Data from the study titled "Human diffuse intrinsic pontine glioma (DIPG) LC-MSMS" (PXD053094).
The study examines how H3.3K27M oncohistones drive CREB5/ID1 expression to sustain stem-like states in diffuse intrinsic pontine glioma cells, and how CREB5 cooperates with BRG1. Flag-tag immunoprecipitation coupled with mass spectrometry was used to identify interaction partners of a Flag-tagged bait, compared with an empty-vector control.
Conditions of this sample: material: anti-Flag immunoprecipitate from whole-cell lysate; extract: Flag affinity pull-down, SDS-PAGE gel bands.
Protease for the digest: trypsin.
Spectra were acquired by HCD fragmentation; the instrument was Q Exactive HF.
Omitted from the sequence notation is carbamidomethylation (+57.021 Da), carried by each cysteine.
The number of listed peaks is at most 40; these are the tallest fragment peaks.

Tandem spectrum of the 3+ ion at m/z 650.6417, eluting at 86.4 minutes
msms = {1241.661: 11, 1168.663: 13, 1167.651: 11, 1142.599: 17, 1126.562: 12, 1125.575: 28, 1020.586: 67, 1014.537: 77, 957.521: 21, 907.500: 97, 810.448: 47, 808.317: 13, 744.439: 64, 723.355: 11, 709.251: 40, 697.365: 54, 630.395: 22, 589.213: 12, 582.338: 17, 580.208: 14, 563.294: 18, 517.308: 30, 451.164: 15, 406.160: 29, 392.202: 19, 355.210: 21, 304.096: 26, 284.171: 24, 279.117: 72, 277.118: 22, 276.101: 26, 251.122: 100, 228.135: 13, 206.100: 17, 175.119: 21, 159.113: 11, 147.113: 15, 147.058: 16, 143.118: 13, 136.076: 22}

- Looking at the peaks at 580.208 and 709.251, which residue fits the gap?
  Delta = 129.043; match: glutamate (E) (residue mass 129.043).

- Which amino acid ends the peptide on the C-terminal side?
  Lysine (K)

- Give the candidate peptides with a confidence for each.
  #1 CE[Methyl]FEEVQGFLDQVAHK (confidence 90%)

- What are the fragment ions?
  147.113 (y_1), 284.171 (y_2), 355.210 (y_3), 582.338 (y_5), 697.365 (y_6), 810.448 (y_7), 957.521 (y_8), 1014.537 (y_9), 1142.599 (y_10), 1241.661 (y_11), 304.096 (b_2), 451.164 (b_3), 580.208 (b_4), 709.251 (b_5), 808.317 (b_6), 1125.575 (y_10-NH3), 563.294 (y_10-NH3(2+)), 276.101 (a_2), 228.135 (internal VQ), 277.118 (internal FE), 406.160 (internal FEE)

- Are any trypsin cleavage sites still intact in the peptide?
  None.

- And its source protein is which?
  Large ribosomal subunit protein uL16m (MRPL16, Q9NX20), residues 167 to 182.

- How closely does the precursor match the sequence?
  Taking 650.6402 as the calculated m/z, the error equals +2.2 ppm.

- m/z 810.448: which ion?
  The signal at m/z 810.448 is annotated y_7: the last 7 residues (LDQVAHK), charge 1+.